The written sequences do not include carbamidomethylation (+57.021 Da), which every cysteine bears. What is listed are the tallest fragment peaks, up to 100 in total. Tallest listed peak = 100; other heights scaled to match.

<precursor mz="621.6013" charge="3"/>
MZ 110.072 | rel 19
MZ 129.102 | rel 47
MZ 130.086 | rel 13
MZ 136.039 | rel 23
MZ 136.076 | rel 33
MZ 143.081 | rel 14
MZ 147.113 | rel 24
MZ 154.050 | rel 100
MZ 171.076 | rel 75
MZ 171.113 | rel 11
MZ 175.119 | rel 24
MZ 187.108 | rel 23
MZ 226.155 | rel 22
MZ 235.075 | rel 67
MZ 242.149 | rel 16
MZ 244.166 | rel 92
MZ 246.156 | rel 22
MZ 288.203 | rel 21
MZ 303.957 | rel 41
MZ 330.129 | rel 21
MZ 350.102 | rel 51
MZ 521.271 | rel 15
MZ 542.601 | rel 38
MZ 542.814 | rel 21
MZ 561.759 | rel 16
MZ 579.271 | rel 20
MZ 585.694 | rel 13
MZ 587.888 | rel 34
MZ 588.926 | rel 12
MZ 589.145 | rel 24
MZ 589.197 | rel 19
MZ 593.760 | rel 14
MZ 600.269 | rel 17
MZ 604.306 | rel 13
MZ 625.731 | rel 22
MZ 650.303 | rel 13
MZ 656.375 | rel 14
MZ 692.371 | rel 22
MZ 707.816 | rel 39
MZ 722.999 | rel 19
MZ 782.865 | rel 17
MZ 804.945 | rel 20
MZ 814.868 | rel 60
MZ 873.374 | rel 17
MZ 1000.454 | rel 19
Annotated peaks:
mz,ion
147.113,y1
244.166,y2
873.374,y7
593.760,y10^2
650.303,y11^2
707.816,y12^2
814.868,y14^2
235.075,b2
350.102,b3
129.102,y1-18
130.086,y1-17
226.155,y2-18
561.759,y10-64^2
782.865,y14-64^2
171.076,b2-64
600.269,precursor-64^3
330.129,internal DVD
110.072,immonium H
Top hit: SM(ox)DVDLNQAHM(ox)EDTPK - 0.99
Monoisotopic mass: 1861.7822 Da | Share of listed intensity explained: 49% | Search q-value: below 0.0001 | Organism: Mus musculus | Measured neutral mass: 1861.782 Da | Order not fixed by the main ion series: S1-M2, N7-A9, H10-T14

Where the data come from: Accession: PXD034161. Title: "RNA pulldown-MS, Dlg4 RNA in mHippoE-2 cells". Species sampled: Mus musculus. Recorded for this sample: strain: mHippoE-2; material: hippocampal cell line lysate; extract: RNA pulldown, streptavidin-agarose, biotin elution. Proteins were subjected to digestion with trypsin. Recorded on Q Exactive HF.